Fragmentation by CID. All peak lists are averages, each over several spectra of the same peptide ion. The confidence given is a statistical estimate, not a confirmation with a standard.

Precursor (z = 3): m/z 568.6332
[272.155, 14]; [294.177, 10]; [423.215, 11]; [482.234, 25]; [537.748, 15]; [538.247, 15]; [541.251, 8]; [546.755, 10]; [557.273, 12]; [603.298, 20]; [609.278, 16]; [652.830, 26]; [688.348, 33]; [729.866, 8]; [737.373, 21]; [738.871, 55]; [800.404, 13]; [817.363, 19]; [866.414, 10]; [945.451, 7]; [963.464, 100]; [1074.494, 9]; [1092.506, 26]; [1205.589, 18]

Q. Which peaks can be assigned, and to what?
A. {"y2 +FK": 294.177, "y3 +E": 423.215, "y4 +D": 538.247, "y5 +A": 609.278, "y6 +K": 737.373, "y7 +E": 866.414, "y8 +P": 963.464, "y8 2+": 482.234, "y9 +E": 1092.506, "y9 2+": 546.755, "y10 +L": 1205.589, "y10 2+": 603.298, "y11 2+ +V": 652.830, "y12 2+ +A": 688.348, "y13 2+ +T": 738.871, "y8-H2O": 945.451, "y9-H2O": 1074.494, "y9-H2O 2+": 537.748, "y13-H2O 2+": 729.866, "int TAV": 272.155, "int PEKAD": 541.251}

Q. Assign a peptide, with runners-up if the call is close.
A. NLTAVLEPEKADEFK (0.99)

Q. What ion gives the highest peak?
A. m/z 963.464, ion y8, the last 8 residues (PEKADEFK), charge 1+.

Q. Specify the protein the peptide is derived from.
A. Translationally-controlled tumor protein homolog (TCTP, Q8H6A5), residues 96 to 110.